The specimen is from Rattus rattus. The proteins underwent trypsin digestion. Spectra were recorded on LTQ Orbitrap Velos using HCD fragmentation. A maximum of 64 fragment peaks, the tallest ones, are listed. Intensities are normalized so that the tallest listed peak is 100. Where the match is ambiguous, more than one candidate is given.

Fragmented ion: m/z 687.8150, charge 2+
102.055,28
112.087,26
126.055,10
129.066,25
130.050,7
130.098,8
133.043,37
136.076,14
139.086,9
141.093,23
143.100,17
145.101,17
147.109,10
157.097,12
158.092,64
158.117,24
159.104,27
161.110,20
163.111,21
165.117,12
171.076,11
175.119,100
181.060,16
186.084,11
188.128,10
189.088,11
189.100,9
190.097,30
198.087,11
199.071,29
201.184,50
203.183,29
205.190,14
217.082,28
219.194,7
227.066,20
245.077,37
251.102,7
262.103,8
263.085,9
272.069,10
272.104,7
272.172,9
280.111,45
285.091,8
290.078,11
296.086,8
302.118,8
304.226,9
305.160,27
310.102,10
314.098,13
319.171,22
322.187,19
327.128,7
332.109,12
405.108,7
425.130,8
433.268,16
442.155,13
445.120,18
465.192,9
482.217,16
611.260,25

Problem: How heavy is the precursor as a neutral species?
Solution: With 1.00728 as the proton mass, (m/z − 1.00728) × 2 = 1373.615 Da.

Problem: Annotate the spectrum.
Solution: y1 (175.119) | y1-NH3 (158.092) | imm. C(cam) (133.043) | imm. E (102.055) | y2-NH3 (305.160) | imm. R-NH3 (112.087) | y4 (611.260) | y2 (322.187) | y3 (482.217) | b1 (433.268) | SED-H2O internal (314.098) | SED internal (332.109) | y3-NH3 (465.192) | DEC[Carbamidomethyl] internal (405.108)

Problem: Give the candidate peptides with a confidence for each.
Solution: {"[iTRAQ8plex]-QSEDEC[Carbamidomethyl]FR": 0.99}

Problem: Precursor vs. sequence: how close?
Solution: That is an error of -2.5 ppm, since the calculated m/z is 687.8167.

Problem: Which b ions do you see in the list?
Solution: b1.

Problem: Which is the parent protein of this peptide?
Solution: Nuclear receptor binding SET domain protein 2 (Nsd2, D4A9J4, Rattus norvegicus), residues 1177 to 1184; it is shared, with other genes numbering 1.

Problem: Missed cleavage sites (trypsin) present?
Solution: It has none.